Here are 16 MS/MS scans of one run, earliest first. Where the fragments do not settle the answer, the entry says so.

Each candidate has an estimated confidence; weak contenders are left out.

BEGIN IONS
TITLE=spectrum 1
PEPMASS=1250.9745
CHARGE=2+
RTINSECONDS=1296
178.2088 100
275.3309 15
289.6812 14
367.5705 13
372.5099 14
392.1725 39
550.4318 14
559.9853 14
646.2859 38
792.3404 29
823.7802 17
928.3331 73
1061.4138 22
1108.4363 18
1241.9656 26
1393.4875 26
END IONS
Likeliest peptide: KLEC[Carbamidomethyl]N[Deamidated]GENDC[Carbamidomethyl]GDNSDERDC[Carbamidomethyl]GR
Probability correct: 90%
Mods: carbamidomethylation on C4, deamidation on N5, carbamidomethylation on C10 and carbamidomethylation on C19
Assigned peaks:
392.1725	y3
792.3404	y6
1108.4363	y9
928.3331	y16^2
646.2859	b5
1061.4138	b9
1393.4875	b12
1241.9656	parent-H2O^2

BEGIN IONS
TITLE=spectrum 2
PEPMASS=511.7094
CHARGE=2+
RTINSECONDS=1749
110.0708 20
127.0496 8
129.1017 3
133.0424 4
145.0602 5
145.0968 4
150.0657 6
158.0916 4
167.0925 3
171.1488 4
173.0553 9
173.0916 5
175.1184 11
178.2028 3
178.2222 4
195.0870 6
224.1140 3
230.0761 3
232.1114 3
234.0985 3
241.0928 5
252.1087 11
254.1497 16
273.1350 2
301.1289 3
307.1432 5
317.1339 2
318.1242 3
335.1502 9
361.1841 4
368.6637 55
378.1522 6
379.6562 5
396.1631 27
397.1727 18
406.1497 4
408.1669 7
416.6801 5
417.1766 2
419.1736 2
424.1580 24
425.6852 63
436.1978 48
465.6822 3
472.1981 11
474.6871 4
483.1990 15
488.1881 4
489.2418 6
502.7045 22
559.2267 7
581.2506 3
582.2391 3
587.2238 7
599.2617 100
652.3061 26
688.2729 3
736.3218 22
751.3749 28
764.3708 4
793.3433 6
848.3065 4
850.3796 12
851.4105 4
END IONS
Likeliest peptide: GDGGHYTC[Carbamidomethyl]R
Probability correct: 99%
Mods: carbamidomethylation on C8
Peptide ends: one end was not made by the enzyme
Assigned peaks:
175.1184	y1
335.1502	y2
436.1978	y3
599.2617	y4
736.3218	y5
368.6637	y5^2
793.3433	y6
397.1727	y6^2
425.6852	y7^2
483.1990	y8^2
173.0553	b2
230.0761	b3
424.1580	b5
587.2238	b6
688.2729	b7
848.3065	b8
158.0916	y1-NH3
318.1242	y2-NH3
419.1736	y3-NH3
581.2506	y4-H2O
582.2391	y4-NH3
416.6801	y7-H2O^2
417.1766	y7-NH3^2
474.6871	y8-NH3^2
406.1497	b5-H2O
145.0602	a2
396.1631	a5
559.2267	a6
502.7045	parent-H2O^2
167.0925	GH-CO internal
195.0870	GH internal
252.1087	GGH internal
273.1350	HY-CO internal
301.1289	HY internal
110.0708	H immonium
133.0424	C(cam) immonium

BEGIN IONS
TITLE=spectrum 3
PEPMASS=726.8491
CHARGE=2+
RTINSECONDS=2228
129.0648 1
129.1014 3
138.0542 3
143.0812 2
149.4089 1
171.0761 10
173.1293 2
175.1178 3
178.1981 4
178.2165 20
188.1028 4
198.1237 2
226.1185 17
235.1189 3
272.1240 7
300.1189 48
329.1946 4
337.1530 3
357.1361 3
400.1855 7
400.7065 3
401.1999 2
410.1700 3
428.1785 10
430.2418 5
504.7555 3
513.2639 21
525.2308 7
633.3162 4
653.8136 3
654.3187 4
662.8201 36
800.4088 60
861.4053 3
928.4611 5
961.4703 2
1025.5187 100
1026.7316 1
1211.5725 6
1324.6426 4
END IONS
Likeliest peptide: GAP[Oxidation]GEPQPC[Carbamidomethyl]LTGPR
Probability correct: 75%
Assigned peaks:
175.1178	y1
329.1946	y3
430.2418	y4
800.4088	y7
400.7065	y7^2
928.4611	y8
1025.5187	y9
513.2639	y9^2
1211.5725	y11
1324.6426	y12
662.8201	y12^2
129.0648	b2
428.1785	b5
525.2308	b6
504.7555	y9-NH3^2
653.8136	y12-H2O^2
410.1700	b5-H2O
400.1855	a5
143.0812	P[Oxidation]G-CO internal
171.0761	P[Oxidation]G internal
198.1237	PQ-CO internal
226.1185	PQ internal
300.1189	P[Oxidation]GE internal
654.3187	y12-H2O^2+i

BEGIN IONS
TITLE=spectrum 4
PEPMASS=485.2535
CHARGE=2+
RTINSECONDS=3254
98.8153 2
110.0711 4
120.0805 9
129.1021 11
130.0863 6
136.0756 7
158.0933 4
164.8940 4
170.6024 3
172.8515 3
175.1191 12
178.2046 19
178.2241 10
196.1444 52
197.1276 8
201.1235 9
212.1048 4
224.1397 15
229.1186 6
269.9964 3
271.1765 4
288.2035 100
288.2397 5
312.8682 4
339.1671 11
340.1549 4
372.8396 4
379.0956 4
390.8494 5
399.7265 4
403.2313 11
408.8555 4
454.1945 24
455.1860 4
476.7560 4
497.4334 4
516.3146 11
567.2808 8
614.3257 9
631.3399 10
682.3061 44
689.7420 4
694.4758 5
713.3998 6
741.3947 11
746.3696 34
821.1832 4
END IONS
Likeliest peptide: no confident match

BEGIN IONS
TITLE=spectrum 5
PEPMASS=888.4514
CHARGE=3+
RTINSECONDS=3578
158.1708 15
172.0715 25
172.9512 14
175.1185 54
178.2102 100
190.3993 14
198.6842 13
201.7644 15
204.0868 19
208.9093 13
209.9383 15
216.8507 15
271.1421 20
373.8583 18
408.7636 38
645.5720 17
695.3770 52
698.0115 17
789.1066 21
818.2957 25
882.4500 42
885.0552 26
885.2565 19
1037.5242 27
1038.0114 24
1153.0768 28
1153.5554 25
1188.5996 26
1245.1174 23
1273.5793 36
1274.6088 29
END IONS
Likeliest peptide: GNVATEISTERDLGQC[Carbamidomethyl]DRFKPIR picked at isotope +1
Probability correct: 60%
Assigned peaks:
175.1185	y1
408.7636	y6^2
695.3770	y11^2
172.0715	b2
271.1421	b3
1273.5793	b12
1037.5242	y17-NH3^2
882.4500	parent-NH3^3

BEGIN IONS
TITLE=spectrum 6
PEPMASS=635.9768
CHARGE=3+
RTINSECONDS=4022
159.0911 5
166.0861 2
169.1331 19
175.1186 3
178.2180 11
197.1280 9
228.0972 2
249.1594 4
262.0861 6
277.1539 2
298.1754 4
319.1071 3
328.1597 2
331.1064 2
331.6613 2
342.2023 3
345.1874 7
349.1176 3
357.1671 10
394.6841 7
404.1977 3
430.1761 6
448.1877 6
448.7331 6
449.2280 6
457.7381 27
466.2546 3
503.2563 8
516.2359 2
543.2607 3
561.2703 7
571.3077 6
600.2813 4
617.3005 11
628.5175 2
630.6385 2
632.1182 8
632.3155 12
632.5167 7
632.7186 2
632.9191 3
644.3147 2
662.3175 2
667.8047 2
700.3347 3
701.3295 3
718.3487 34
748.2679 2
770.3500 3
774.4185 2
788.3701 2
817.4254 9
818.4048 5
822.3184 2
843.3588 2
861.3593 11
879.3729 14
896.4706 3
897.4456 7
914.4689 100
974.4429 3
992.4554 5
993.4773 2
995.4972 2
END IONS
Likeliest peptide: TC[Carbamidomethyl]SVITC[Carbamidomethyl]GIPVTNGTP[Oxidation]GR
Probability correct: 75%
Assigned peaks:
175.1186	y1
345.1874	y3
503.2563	y5
617.3005	y6
718.3487	y7
914.4689	y9
457.7381	y9^2
262.0861	b2
349.1176	b3
448.1877	b4
561.2703	b5
662.3175	b6
879.3729	b8
992.4554	b9
328.1597	y3-NH3
700.3347	y7-H2O
897.4456	y9-NH3
448.7331	y9-H2O^2
449.2280	y9-NH3^2
331.1064	b3-H2O
430.1761	b4-H2O
543.2607	b5-H2O
861.3593	b8-H2O
974.4429	b9-H2O
169.1331	PV-CO internal
197.1280	PV internal
298.1754	PVT internal
319.1071	TC[Carbamidomethyl]G internal

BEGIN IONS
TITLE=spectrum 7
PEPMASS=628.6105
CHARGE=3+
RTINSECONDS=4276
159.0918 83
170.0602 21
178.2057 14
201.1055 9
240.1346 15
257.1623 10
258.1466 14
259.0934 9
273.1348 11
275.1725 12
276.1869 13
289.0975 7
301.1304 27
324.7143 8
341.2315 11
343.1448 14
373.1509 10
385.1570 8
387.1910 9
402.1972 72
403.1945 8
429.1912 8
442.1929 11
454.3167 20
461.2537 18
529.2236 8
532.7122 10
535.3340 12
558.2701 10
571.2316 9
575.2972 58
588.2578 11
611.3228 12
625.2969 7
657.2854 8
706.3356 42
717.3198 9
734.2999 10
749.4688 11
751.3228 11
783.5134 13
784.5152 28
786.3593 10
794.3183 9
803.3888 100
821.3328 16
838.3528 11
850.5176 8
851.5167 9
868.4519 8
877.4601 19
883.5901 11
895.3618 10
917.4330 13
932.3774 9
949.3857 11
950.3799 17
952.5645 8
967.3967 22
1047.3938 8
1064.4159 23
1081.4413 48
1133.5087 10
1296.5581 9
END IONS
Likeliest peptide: WTYHYSENPMNWQK
Probability correct: 99%
Mods: none
Peptide ends: one end was not made by the enzyme
Assigned peaks:
275.1725	y2
461.2537	y3
575.2972	y4
706.3356	y5
803.3888	y6
402.1972	y6^2
917.4330	y7
1133.5087	y9
717.3198	y11^2
588.2578	b4
751.3228	b5
838.3528	b6
967.3967	b7
1081.4413	b8
257.1623	y2-H2O
258.1466	y2-NH3
558.2701	y4-NH3
786.3593	y6-NH3
949.3857	b7-H2O
1064.4159	b8-NH3
532.7122	b8-NH3^2
273.1348	YH-CO internal
301.1304	YH internal
343.1448	NPM internal
429.1912	NWQ internal
529.2236	PMNW internal
657.2854	PMNWQ internal
159.0918	W immonium

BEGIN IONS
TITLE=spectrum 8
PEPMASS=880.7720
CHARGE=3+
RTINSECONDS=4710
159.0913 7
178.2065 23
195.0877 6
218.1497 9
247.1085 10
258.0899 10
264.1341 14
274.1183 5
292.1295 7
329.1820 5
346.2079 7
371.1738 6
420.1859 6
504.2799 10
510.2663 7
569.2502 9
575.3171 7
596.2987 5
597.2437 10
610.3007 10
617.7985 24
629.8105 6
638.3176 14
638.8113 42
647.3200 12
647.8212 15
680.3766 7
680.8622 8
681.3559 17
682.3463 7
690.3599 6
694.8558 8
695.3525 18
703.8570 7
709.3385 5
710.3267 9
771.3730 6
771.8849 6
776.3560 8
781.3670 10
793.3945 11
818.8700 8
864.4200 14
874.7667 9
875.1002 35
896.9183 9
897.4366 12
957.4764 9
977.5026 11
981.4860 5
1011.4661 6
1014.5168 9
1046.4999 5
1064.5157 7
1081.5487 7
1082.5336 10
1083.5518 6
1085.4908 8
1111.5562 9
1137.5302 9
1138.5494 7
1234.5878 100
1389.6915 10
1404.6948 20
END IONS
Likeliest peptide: QYQGHLAVTTHGLPC[Carbamidomethyl]LAW[Dioxidation]ASAQAK
Probability correct: 90%
Mods: carbamidomethylation on C15 and dioxidation on W18
Assigned peaks:
218.1497	y2
346.2079	y3
504.2799	y5
575.3171	y6
793.3945	y7
864.4200	y8
977.5026	y9
1137.5302	y10
1234.5878	y11
617.7985	y11^2
1404.6948	y13
771.3730	y14^2
957.4764	y18^2
1082.5336	y20^2
292.1295	b2
420.1859	b3
647.3200	b12^2
703.8570	b13^2
329.1820	y3-NH3
776.3560	y7-NH3
274.1183	b2-H2O
597.2437	b5-NH3
709.3385	b6-H2O
710.3267	b6-NH3
781.3670	b7-NH3
981.4860	b9-NH3
1081.5487	b10-H2O
610.3007	b11-NH3^2
638.3176	b12-H2O^2
638.8113	b12-NH3^2
1389.6915	b13-NH3
694.8558	b13-H2O^2
695.3525	b13-NH3^2
264.1341	a2
874.7667	parent-H2O^3
875.1002	parent-NH3^3
195.0877	GH internal
258.0899	PC[Carbamidomethyl] internal
371.1738	LPC[Carbamidomethyl] internal
159.0913	W immonium
647.8212	b12^2+i

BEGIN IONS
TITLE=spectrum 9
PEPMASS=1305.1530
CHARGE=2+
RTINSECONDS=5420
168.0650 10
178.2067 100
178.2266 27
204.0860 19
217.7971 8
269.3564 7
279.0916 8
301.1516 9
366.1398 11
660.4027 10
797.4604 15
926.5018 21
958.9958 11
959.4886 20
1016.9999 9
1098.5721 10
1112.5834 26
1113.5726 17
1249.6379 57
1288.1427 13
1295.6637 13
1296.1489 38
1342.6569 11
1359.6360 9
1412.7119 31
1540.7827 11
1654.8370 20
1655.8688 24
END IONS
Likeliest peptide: ATGALYDYVNKYHWEHTGLTLR picked at isotope +1
Probability correct: 90%
Mods: none
Assigned peaks:
660.4027	y6
797.4604	y7
926.5018	y8
1112.5834	y9
1249.6379	y10
1412.7119	y11
1540.7827	y12
1654.8370	y13
958.9958	y15^2
301.1516	b4
1296.1489	parent-NH3^2

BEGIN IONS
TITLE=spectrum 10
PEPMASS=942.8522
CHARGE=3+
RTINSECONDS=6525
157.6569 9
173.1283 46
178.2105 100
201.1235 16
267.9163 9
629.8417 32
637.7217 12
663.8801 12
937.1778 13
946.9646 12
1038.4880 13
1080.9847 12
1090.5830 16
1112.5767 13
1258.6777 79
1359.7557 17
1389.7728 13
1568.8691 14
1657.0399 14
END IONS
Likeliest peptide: SISTSLEHKVSALLTPAEQTGTWKLK picked at isotope +1
Probability correct: 60%
Assigned peaks:
1090.5830	y9
1258.6777	y11
629.8417	y11^2
201.1235	b2
1568.8691	y14-NH3
173.1283	a2

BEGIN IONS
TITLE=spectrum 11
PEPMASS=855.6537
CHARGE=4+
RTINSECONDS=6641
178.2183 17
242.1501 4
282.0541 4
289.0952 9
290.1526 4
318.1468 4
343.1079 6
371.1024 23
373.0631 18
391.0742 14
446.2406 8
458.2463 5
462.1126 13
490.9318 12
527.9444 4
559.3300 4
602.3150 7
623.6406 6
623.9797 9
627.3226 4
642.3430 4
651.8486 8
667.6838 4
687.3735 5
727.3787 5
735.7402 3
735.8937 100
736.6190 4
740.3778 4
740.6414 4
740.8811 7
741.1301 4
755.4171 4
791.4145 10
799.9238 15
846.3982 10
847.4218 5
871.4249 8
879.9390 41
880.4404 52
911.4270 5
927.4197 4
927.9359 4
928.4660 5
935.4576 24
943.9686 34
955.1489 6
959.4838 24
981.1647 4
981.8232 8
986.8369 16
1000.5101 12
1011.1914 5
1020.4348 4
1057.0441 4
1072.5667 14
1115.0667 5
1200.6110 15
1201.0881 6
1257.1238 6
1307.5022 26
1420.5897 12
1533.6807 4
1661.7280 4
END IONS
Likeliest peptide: C[Pyro-carbamidomethyl]SC[Carbamidomethyl]APGYKLGDDLLQC[Carbamidomethyl]QPAVKFPC[Carbamidomethyl]GRPWR
Probability correct: 75%
Assigned peaks:
458.2463	y3
928.4660	y7
602.3150	y9^2
651.8486	y10^2
687.3735	y11^2
735.8937	y12^2
490.9318	y12^3
799.9238	y13^2
879.9390	y14^2
943.9686	y15^2
1000.5101	y16^2
1057.0441	y17^2
1257.1238	y21^2
986.8369	y25^3
391.0742	b3
462.1126	b4
1020.4348	b9
1307.5022	b12
1420.5897	b13
1533.6807	b14
1661.7280	b15
911.4270	y7-NH3
727.3787	y12-NH3^2
791.4145	y13-NH3^2
871.4249	y14-NH3^2
373.0631	b3-H2O
242.1501	LQ internal
289.0952	QC[Carbamidomethyl] internal
318.1468	PGY internal
446.2406	PGYK internal
880.4404	y14^2+i

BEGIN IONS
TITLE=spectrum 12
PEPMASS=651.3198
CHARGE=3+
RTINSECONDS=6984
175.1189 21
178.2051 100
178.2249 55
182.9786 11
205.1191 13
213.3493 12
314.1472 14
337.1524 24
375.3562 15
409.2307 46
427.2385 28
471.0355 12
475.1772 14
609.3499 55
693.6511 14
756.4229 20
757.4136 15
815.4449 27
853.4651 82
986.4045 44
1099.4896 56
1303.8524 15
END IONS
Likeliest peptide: [Glu->pyro-Glu]-EPQDSYHFLPFSLPHR
Probability correct: 35%
Assigned peaks:
175.1189	y1
409.2307	y3
205.1191	y3^2
609.3499	y5
756.4229	y6
853.4651	y7
427.2385	y7^2
337.1524	b3
986.4045	b8
1099.4896	b9

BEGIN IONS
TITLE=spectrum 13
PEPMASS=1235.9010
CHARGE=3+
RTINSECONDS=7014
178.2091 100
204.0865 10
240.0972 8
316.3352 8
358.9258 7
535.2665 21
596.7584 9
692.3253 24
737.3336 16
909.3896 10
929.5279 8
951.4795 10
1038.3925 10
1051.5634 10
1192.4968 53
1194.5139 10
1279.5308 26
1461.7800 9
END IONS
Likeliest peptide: ADDKVYPGQQYTYLLLATEEQSPGEGDSN[Deamidated]C[Carbamidomethyl]VTR
Probability correct: 60%
Assigned peaks:
535.2665	y4
737.3336	y6
909.3896	y8
1192.4968	y11
596.7584	y11^2
1279.5308	y12
692.3253	b6

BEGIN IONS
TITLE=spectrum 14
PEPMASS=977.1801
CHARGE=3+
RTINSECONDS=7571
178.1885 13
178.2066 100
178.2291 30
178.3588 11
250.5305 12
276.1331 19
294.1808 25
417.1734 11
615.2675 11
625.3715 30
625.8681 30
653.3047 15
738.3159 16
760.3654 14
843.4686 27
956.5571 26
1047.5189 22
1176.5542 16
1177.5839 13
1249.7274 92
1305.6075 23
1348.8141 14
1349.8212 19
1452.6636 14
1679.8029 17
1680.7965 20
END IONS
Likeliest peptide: TSNNPHSPIVEEFQVPYNKLQVIFK picked at isotope +1
Probability correct: 90%
Mods: none
Assigned peaks:
294.1808	y2
1249.7274	y10
625.3715	y10^2
1348.8141	y11
417.1734	b4
738.3159	b7
1047.5189	b10
1176.5542	b11
1305.6075	b12
653.3047	b12^2
1452.6636	b13
1679.8029	b15
276.1331	FQ internal
625.8681	y10^2+i
1349.8212	y11+i
1680.7965	b15+i

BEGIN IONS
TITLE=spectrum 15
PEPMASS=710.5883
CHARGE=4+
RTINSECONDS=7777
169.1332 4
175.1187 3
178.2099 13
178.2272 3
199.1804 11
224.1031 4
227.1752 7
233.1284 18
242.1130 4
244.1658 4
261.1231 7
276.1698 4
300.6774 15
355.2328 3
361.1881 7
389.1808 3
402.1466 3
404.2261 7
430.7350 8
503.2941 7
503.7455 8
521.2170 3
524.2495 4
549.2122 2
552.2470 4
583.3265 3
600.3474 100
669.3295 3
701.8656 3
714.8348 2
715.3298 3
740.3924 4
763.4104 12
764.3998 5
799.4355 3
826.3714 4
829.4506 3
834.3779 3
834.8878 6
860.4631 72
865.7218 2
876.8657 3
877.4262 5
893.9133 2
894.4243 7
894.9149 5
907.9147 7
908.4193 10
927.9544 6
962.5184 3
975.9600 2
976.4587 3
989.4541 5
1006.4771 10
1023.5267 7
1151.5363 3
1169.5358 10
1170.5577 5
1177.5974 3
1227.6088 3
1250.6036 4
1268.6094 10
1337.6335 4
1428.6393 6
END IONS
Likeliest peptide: LLQEGQALEYVC[Carbamidomethyl]PSGFYPYPVQTR with an aluminium ion in place of three protons (+23.958 Da); the site is not settled
Probability correct: 90%
Assigned peaks:
175.1187	y1
276.1698	y2
404.2261	y3
503.2941	y4
600.3474	y5
300.6774	y5^2
763.4104	y6
860.4631	y7
430.7350	y7^2
1023.5267	y8
1227.6088	y10
227.1752	b2
355.2328	b3
1006.4771	b9
1169.5358	b10
1268.6094	b11
1428.6393	b12
989.4541	b9-NH3
1151.5363	b10-H2O
1250.6036	b11-H2O
199.1804	a2
224.1031	PSG-H2O internal
233.1284	YP-CO internal
242.1130	PSG internal
261.1231	YP internal
389.1808	PSGF internal
402.1466	C[Carbamidomethyl]PSG internal
552.2470	PSGFY internal

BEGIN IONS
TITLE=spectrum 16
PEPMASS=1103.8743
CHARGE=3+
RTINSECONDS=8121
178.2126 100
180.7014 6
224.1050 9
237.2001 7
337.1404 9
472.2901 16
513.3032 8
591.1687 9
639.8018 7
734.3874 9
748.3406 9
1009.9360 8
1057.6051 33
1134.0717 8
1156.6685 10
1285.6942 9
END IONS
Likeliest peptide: VTEGPRQEYSENNENYIEVPLIFDPVTR picked at isotope +1
Probability correct: 60%
Assigned peaks:
472.2901	y4
734.3874	y6
1057.6051	y9
1156.6685	y10
1285.6942	y11

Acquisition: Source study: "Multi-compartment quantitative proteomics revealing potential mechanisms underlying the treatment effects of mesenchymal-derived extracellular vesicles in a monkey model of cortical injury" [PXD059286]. Sample source (organism): Macaca mulatta. Experimental condition: material: depleted plasma; health: cortical injury of primary motor cortex; time: 14 days after injury (before second infusion). Cleavage enzyme: trypsin. Precursors were fragmented using HCD; instrument: Orbitrap Fusion Lumos.